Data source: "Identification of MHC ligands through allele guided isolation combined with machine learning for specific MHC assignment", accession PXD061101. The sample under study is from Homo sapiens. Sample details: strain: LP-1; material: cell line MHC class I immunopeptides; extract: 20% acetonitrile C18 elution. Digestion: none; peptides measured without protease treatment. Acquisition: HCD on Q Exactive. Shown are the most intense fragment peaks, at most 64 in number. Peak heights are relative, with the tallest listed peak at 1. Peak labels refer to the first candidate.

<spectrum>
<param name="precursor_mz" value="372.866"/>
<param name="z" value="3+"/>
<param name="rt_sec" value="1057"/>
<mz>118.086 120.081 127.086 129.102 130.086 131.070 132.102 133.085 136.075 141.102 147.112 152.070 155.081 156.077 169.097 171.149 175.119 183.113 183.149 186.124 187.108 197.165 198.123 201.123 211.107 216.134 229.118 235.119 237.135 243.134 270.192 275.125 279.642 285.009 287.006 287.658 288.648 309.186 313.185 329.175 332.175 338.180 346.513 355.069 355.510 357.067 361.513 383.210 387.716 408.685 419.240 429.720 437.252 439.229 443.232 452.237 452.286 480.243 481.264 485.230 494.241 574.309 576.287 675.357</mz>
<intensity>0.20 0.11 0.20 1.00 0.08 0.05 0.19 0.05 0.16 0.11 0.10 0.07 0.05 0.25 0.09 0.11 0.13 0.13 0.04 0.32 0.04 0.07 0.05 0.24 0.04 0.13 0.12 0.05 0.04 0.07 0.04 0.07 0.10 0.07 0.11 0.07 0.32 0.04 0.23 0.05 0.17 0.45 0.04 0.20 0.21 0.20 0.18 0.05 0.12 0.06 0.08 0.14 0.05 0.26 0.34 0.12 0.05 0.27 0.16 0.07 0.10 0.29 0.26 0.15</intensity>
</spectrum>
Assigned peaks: [(175.119, "y(1)"), (338.180, "y(2)"), (439.229, "y(3)"), (576.287, "y(4)"), (288.648, "y(4)²⁺"), (675.357, "y(5)"), (387.716, "y(6)²⁺"), (452.237, "y(7)²⁺"), (279.642, "y(4)-H2O²⁺"), (329.175, "y(5)-H2O²⁺"), (443.232, "y(7)-H2O²⁺"), (186.124, "a(2)"), (437.252, "VVHT internal"), (136.075, "imm. Y")]
Plausible peptides:
1. NVEVVHTYR (confidence 99%)
Modifications: none | Molecular formula: C49H77N15O15 | Share of listed intensity explained: 30% | Cleavages seen: 7 of 8 | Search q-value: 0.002 | Protein's organism: Homo sapiens | Stretches of unproven order: N1-V2